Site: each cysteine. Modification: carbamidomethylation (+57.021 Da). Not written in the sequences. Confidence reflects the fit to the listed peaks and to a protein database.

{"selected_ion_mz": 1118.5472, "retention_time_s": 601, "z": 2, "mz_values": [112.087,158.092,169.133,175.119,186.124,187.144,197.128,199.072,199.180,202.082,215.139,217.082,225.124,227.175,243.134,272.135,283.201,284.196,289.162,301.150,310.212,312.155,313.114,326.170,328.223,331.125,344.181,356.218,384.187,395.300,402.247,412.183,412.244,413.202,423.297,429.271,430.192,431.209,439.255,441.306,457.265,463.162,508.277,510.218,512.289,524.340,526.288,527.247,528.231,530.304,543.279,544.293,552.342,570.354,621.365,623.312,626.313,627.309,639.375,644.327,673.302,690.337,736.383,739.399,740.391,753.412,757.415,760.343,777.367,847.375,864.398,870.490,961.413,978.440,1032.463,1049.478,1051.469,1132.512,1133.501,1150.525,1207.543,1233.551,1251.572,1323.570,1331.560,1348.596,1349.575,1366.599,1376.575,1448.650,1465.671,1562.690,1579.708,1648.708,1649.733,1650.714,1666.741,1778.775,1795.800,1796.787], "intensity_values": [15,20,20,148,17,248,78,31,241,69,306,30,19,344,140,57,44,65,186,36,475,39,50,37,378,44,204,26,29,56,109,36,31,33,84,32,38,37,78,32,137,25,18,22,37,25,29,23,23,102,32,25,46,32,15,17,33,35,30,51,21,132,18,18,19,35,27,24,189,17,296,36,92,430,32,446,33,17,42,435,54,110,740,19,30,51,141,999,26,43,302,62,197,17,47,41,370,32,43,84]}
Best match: ILTLESNVDTTANSSCQINR
ID confidence: confident
Modified residues: only the fixed ones | Molecular formula: C90H154N28O36S | Monoisotopic mass: 2235.0801 Da | Error: -0.1 ppm | Share of listed intensity explained: 86% | Bonds covered: 18 of 19 | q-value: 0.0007
Assigned peaks: y1 = 175.119, y2 = 289.162, y3 = 402.247, y4 = 530.304, y5 = 690.337, y6 = 777.367, y7 = 864.398, y8 = 978.440, y9 = 1049.478, y10 = 1150.525, y11 = 1251.572, y12 = 1366.599, y13 = 1465.671, y14 = 1579.708, y15 = 1666.741, y16 = 1795.800, b2 = 227.175, b3 = 328.223, b4 = 441.306, b5 = 570.354, b8 = 870.490, y1-17 = 158.092, y2-17 = 272.135, y5-17 = 673.302, y6-17 = 760.343, y7-17 = 847.375, y8-17 = 961.413, y10-18 = 1132.512, y10-17 = 1133.501, y11-18 = 1233.551, y12-18 = 1348.596, y12-17 = 1349.575, y13-17 = 1448.650, y14-17 = 1562.690, b3-18 = 310.212, b4-18 = 423.297, b5-18 = 552.342, b6-18 = 639.375, b7-18 = 753.412, a2 = 199.180, LT-28 internal = 187.144, LT-18 internal = 197.128, ES-18 internal = 199.072, SN internal = 202.082, LT internal = 215.139, ES internal = 217.082, LE-18 internal = 225.124, LE internal = 243.134, SNV internal = 301.150, ESN-18 internal = 313.114, TLE-18 internal = 326.170, ESN internal = 331.125, TLE internal = 344.181, ESNV internal = 430.192, LTLE internal = 457.265, SSCQ internal = 463.162, imm(R-17) = 112.087

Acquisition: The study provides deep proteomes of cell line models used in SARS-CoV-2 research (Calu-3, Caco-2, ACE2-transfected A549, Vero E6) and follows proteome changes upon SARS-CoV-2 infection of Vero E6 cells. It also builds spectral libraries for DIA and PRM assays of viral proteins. Cell lysates digested, peptides fractionated into many fractions (possibly stable isotope labelled), analysed by LC-MS/MS on an Orbitrap Fusion Lumos; reanalysed with MaxQuant. Recorded for this sample: material: cells. Digestion enzyme: trypsin. The spectra were recorded on Orbitrap Fusion Lumos.